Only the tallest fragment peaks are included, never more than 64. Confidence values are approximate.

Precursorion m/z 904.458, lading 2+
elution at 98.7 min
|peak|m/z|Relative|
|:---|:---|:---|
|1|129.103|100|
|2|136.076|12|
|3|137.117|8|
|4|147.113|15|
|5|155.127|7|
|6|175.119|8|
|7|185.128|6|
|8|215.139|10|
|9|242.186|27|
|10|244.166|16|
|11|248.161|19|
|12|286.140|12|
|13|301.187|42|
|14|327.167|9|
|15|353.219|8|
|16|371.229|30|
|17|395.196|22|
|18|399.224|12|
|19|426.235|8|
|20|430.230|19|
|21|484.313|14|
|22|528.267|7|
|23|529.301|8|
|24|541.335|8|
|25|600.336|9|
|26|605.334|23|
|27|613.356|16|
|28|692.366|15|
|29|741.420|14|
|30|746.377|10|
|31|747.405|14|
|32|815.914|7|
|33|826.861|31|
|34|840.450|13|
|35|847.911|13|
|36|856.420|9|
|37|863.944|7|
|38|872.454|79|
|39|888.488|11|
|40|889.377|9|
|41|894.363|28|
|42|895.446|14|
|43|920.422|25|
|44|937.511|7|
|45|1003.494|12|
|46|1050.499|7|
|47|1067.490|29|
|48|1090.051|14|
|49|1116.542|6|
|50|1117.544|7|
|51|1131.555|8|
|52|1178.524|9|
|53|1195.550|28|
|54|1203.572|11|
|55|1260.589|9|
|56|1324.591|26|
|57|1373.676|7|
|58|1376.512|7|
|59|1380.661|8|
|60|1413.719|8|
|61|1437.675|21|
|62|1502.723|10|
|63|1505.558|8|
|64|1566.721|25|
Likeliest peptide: LKELEQFC[+125.0477]SPIM[+15.9949]TK
Est. probability: 99%
Bond coverage: 12 of 13
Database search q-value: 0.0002
Taxon: Drosophila melanogaster
Assignments: y(1)-H2O at 129.103, y(1) at 147.113, b(2) at 242.186, y(2) at 248.161, b(3)-H2O at 353.219, b(3) at 371.229, y(3) at 395.196, b(4) at 484.313, y(5)-CH4SO at 541.335, y(5) at 605.334, b(5) at 613.356, y(6) at 692.366, b(6) at 741.420, y(13)-CH4SO^2 at 815.914, y(13)^2 at 847.911, y(7)-CH4SO at 856.420, p-CH4SO^2 at 872.454, b(7) at 888.488, p-H2O^2 at 895.446, y(7) at 920.422, y(8)-CH4SO at 1003.494, y(8) at 1067.490, b(8) at 1116.542, b(8) M+1 at 1117.544, y(9)-CH4SO at 1131.555, y(9)-NH3 at 1178.524, y(9) at 1195.550, b(9) at 1203.572, y(10)-CH4SO at 1260.589, y(10) at 1324.591, y(11)-CH4SO at 1373.676, b(11) at 1413.719, y(11) at 1437.675, y(12)-CH4SO at 1502.723, y(12) at 1566.721

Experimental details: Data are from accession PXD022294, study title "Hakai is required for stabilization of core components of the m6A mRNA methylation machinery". Sample species: Drosophila melanogaster. Conditions of this sample: strain: S2R+; material: cells; silac mix: Hakai knockdown (heavy) vs lacZ control knockdown (light), forward. Enzymatic digestion was performed using trypsin. Which instrument and fragmentation? Q Exactive Plus and HCD.